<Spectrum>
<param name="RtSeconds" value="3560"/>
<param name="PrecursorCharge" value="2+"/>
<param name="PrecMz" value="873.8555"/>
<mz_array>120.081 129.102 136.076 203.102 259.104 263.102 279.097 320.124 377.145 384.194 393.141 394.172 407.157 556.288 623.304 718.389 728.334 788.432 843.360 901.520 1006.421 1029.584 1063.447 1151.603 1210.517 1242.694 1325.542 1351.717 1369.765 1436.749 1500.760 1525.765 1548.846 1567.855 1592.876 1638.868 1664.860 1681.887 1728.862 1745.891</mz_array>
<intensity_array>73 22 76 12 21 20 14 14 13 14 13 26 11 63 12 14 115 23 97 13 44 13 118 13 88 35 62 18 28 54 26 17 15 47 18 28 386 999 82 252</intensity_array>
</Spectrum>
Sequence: SGGGYDFGYDGDFYRA (almost certain, 99%)
PTMs: none
Molecular formula: C79H99N19O27
Calculated mass: 1745.6958 Da
Precursor mass error: +0.4 ppm
Bond coverage: 8 of 15
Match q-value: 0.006
Protein: Collagen alpha-2(I) chain (COL1A2, P08123)
Protein positions: 1104-1119
Labelled peaks: Imm-F = 120.081, Imm-Y = 136.076, b4 = 259.104, int. DFG = 320.124, int. GGYD = 393.141, y4 = 556.288, y6 = 728.334, y7 = 843.360, y8 = 1006.421, y9 = 1063.447, y10 = 1210.517, y11 = 1325.542

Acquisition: Species of origin: Homo sapiens. Sample details: material: tooth enamel (archaeological remains). These are peptides measured without any protease digest. The mass spectrometer was Q Exactive.